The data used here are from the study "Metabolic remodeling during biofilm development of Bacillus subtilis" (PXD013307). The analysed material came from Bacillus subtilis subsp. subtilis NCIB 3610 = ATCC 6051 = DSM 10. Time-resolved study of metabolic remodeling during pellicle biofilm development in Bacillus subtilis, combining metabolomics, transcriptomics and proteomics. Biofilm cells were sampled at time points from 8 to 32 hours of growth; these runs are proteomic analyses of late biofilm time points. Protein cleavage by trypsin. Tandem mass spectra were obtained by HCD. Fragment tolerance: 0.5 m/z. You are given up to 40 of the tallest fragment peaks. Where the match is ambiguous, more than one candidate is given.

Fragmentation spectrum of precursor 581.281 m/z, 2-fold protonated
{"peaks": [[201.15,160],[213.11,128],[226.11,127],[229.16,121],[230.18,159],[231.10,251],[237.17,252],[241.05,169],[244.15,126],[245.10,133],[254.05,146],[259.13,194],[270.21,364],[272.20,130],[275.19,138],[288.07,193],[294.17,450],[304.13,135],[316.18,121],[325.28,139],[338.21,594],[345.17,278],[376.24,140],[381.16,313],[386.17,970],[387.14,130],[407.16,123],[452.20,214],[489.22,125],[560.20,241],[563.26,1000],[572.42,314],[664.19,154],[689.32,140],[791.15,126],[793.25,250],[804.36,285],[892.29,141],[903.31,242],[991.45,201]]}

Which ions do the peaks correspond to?
272.20 -> y(2); 386.17 -> y(3); 791.15 -> y(6); 892.29 -> y(7); 991.45 -> y(8); 270.21 -> b(3); 254.05 -> y(2)-H2O; 572.42 -> p-H2O++; 387.14 -> y(3) iso1

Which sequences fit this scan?
LGVTEM(ox)ENPR
Confidence in the match: fairly high

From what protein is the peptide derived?
Uncharacterized protein (pBS72_1140, A0A1J0AKW7), residues 177 to 186.